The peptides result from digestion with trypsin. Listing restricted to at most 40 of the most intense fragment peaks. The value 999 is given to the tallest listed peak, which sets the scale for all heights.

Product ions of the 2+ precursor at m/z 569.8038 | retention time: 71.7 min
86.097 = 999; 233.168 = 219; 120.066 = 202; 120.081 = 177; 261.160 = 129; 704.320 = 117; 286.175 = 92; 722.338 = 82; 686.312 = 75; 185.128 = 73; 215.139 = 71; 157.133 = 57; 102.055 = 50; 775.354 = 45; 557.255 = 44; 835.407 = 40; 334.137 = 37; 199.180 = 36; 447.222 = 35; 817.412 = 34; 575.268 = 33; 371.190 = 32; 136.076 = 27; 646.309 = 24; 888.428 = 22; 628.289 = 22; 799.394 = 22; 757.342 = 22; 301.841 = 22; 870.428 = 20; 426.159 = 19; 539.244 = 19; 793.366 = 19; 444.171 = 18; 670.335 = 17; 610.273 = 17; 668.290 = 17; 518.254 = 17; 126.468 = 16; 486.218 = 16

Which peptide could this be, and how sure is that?
LFADSSTIALT 99%

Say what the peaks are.
86.097 = immonium L/I, 102.055 = y1-H2O, 120.066 = y1, 120.081 = immonium F, 157.133 = int. IA-CO, 185.128 = int. IA, 215.139 = y2-H2O, 233.168 = a2, 261.160 = b2, 286.175 = y3-H2O, 447.222 = b4, 704.320 = b7-H2O, 722.338 = b7, 817.412 = b8-H2O, 835.407 = b8

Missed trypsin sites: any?
No missed sites.

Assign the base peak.
The ion observed at m/z 86.097 is immonium L/I. It represents the immonium ion of leucine or isoleucine.